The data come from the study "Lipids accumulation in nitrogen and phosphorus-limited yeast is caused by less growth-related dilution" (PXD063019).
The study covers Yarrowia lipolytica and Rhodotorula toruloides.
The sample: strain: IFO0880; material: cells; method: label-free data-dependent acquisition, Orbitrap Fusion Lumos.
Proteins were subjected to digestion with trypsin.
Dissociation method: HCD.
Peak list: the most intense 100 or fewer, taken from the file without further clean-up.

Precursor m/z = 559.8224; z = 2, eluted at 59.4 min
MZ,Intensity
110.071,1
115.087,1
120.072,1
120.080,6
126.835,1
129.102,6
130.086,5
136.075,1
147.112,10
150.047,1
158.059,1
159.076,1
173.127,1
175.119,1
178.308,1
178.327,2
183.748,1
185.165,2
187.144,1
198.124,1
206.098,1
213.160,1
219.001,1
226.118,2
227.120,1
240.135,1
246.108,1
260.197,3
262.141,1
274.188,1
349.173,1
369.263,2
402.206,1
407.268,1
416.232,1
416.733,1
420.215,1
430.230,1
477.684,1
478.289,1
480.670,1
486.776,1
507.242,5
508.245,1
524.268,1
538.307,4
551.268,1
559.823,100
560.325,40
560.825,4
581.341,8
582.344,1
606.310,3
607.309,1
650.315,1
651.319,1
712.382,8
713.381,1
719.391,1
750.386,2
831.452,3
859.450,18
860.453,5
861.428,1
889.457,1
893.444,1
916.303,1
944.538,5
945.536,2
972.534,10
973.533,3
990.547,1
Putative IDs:
1. LVRPDMFIK: secure
Molecular formula: C52H87N13O12S | Mass error: -1.4 ppm | Matched intensity: 85% | Cleavages seen: 6 of 8 | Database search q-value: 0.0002 | Residues the ladder does not order: L1-V2, P4-D5
Fragment ions:
559.82  prec^2
560.33  prec^2 13C
859.45  b7
147.11  y1
972.53  b8
712.38  b6
581.34  b5
120.08  imm. F
129.10  y1-18
944.54  a8
860.45  b7 13C
130.09  y1-17
560.83  prec^2 13C2
538.31  y4
260.20  y2
973.53  b8 13C
831.45  a7
945.54  a8 13C
185.17  a2
369.26  b3
750.39  y6
713.38  b6 13C
582.34  b5 13C
430.23  b7^2
889.46  y7-17
407.27  y3
213.16  b2